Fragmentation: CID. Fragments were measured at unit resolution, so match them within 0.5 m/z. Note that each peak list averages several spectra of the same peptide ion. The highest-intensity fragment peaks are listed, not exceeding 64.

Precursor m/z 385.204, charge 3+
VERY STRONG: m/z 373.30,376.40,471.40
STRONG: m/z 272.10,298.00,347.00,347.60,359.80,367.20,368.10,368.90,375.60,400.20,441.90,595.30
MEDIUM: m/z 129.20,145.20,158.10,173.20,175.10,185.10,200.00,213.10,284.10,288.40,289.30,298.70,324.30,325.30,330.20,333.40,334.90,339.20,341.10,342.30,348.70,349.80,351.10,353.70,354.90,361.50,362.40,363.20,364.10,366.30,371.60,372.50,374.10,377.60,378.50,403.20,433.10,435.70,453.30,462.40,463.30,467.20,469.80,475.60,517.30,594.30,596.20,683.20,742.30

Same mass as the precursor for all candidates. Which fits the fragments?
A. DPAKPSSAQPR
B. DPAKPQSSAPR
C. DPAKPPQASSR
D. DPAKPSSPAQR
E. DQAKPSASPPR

A (DPAKPSSAQPR). Counting the matched b and y ions gives 15 for A, 11 for B, 10 for C, 12 for D and 6 for E.

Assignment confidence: 99%
Annotation:
175.10  y1
272.10  y2
400.20  y3
742.30  y7
371.60  y7^2
435.70  y8^2
471.40  y9^2
347.00  y10^3
213.10  b2
284.10  b3
298.70  b6^2
441.90  b9^2
158.10  y1-NH3
185.10  a2